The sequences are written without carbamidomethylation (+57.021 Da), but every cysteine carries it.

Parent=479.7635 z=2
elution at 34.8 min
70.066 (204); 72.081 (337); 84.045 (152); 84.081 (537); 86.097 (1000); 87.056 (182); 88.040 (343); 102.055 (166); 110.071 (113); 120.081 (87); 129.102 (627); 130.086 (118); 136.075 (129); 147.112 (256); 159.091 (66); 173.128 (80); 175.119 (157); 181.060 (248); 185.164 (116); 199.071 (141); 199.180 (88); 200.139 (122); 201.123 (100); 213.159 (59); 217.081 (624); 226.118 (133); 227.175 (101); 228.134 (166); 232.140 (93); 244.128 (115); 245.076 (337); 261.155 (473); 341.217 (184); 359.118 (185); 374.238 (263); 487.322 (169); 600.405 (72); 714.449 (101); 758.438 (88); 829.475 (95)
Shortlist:
* DENLLINK [secure]
Elemental formula: C41H71N11O15
Mass error: -0.7 ppm
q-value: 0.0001
Stretches of unproven order: D1-E2
What each peak is: immonium E-H2O (84.045), immonium K-NH3 (84.081), immonium L/I (86.097), immonium N (87.056), a(1) (88.040), immonium E (102.055), y(1)-H2O (129.102), y(1)-NH3 (130.086), y(1) (147.112), int(LL-CO) (199.180), int(NL-CO) (200.139), a(2) (217.081), int(LL) (227.175), int(NL) (228.134), y(2)-NH3 (244.128), b(2) (245.076), y(2) (261.155), int(NLL) (341.217), b(3) (359.118), y(3) (374.238), y(4) (487.322), y(5) (600.405), y(6) (714.449)

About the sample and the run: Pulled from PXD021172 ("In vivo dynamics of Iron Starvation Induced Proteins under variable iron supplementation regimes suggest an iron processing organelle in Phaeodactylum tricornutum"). Organism: Phaeodactylum tricornutum. Cells grown in Mf medium, then 3 days iron-deficient ± 1 µM Ga(III)-DFCH; sonication with digitonin, acetone precipitation, trypsin digestion, ZipTip desalting; nanoLC C18 50 cm, 2 h gradient, Q Exactive Plus, HCD Top20 DDA. Sample details: material: cells. The digest was prepared with trypsin. Spectra were acquired on Q Exactive Plus.